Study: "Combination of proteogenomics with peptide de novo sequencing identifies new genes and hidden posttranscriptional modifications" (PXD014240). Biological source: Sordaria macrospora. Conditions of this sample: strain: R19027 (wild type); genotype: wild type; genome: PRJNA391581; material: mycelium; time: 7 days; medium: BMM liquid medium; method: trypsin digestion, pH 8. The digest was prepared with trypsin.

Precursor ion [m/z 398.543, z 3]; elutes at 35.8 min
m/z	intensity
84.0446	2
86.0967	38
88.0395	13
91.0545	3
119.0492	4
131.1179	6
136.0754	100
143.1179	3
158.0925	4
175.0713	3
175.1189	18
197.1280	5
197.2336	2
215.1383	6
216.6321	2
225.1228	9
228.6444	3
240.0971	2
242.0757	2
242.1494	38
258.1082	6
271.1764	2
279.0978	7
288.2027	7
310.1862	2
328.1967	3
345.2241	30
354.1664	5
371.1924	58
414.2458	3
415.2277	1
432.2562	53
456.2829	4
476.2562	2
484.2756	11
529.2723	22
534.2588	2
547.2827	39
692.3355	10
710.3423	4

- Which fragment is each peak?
  84.0446 (immonium E-H2O), 86.0967 (immonium L/I), 88.0395 (immonium D), 136.0754 (immonium Y), 158.0925 (y1-NH3), 175.1189 (y1), 216.6321 (y4++), 225.1228 (b2-NH3), 240.0971 (internal QE-H2O), 242.1494 (b2), 258.1082 (internal QE), 271.1764 (y2-NH3), 279.0978 (internal YD), 288.2027 (y2), 328.1967 (y3-NH3), 345.2241 (y3), 354.1664 (b3-NH3), 371.1924 (b3), 414.2458 (y4-H2O), 415.2277 (y4-NH3), 432.2562 (y4), 456.2829 (a4), 484.2756 (b4), 529.2723 (y5-H2O), 534.2588 (internal QEIY), 547.2827 (y5), 692.3355 (y6-H2O), 710.3423 (y6)

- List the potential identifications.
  {"LQEIYDSGIR": "near certain"}

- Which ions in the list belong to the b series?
  b2, b3 and b4.

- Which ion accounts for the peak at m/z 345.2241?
  The signal at m/z 345.2241 corresponds to y3, namely the last 3 residues (GIR), charge 1+.

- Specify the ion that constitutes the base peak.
  m/z 136.0754 represents immonium Y, namely the immonium ion of tyrosine.

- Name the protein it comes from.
  5-oxoprolinase (SMACR_03136, A0A8S8ZXX1), residues 195 to 204.